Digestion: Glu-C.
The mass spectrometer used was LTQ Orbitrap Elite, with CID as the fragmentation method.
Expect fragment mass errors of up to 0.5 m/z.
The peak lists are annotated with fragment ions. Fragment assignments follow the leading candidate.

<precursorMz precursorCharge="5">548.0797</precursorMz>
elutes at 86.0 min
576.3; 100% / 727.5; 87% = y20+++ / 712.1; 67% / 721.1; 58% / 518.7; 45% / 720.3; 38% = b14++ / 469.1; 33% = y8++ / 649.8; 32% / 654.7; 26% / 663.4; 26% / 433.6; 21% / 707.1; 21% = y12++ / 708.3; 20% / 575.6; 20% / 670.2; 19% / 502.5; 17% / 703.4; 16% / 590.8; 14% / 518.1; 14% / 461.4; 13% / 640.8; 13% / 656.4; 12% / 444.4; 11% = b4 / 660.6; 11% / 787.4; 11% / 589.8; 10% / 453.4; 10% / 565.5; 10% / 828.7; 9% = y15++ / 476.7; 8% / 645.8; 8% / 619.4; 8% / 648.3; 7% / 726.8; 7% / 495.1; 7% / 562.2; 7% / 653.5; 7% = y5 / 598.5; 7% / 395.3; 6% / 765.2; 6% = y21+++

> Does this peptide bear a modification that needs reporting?
No, none to report.

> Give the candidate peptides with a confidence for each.
VRSTNGDTHLGGEDFDVALVRHIVE (99%)